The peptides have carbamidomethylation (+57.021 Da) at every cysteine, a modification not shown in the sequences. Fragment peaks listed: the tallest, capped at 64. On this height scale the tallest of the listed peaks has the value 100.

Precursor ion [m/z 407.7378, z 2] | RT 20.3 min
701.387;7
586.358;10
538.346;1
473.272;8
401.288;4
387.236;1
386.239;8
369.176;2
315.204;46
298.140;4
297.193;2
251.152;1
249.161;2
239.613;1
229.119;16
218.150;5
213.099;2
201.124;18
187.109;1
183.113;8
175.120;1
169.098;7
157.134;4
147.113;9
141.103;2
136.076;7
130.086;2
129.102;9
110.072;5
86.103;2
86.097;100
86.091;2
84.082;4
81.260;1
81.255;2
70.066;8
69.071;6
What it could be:
#1 IDLSAPAK (0.99)
Molecular formula: C36H63N9O12; Calculated monoisotopic mass: 813.4596 Da; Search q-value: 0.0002; Precursor neutral mass: 813.461 Da
Peak assignments: 86.097 is imm(L/I), 315.204 is y3, 201.124 is a2, 229.119 is b2, 586.358 is y6, 129.102 is y1-H2O, 147.113 is y1, 473.272 is y5, 70.066 is imm(P), 386.239 is y4, 701.387 is y7, 169.098 is internal AP, 218.150 is y2, 84.082 is imm(K-NH3), 297.193 is y3-H2O, 141.103 is internal AP-CO, 130.086 is y1-NH3

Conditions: The sample under study is from Sordaria macrospora. Mycelium (liquid SWG, 4 days) or ascospores (solid SWG, 9-12 days) ground in liquid nitrogen, lysed; 12% SDS-PAGE lanes cut into 6 slices, in-gel digestion, C18 STAGE tips; nanoLC C18 on Q Exactive HF, data-dependent top-10 HCD. The sample: genotype: wild type; medium: SWG medium. Enzyme: trypsin. The instrument was Q Exactive HF, and the fragmentation method was HCD.